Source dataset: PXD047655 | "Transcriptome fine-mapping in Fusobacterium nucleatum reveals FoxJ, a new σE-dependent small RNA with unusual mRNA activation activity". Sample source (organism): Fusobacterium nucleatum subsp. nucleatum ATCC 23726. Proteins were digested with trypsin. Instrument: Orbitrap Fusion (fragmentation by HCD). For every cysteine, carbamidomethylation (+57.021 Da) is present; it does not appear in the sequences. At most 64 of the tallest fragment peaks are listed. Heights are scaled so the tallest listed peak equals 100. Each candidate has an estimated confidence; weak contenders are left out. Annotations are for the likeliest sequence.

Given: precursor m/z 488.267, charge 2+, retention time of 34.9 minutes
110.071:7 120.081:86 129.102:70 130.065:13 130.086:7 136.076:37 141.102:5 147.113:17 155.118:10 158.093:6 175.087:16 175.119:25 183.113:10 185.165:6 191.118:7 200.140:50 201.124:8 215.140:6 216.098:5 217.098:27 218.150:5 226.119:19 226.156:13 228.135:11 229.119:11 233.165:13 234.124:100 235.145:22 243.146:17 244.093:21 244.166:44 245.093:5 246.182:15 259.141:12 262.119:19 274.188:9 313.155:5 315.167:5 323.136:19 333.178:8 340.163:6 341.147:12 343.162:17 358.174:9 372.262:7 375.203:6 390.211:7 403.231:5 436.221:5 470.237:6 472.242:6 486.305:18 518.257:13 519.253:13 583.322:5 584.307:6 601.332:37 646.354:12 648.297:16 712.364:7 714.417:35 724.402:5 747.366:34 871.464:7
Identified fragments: a(2) at 234.124, immonium F at 120.081, y(1)-H2O at 129.102, y(2) at 244.166, y(5) at 601.332, y(6) at 714.417, y(4)-NH3++ at 235.145, b(2) at 262.119, y(4) at 486.305, y(1) at 147.113, int(IDN) at 343.162, y(2)-H2O at 226.156, b(3)-NH3 at 358.174, y(1)-NH3 at 130.086, y(3) at 372.262, y(5)-NH3 at 584.307, b(3) at 375.203, y(5)-H2O at 583.322, b(2)-NH3 at 245.093
Suggested sequence: NFIDNKPK (confident)
PTMs: none
Formula: C44H70N12O13
Calculated monoisotopic mass: 974.5185 Da
Bonds covered: 6 of 7
From protein: Uncharacterized protein (HMPREF0397_0343, D5RAV8)
Measured neutral mass: 974.519 Da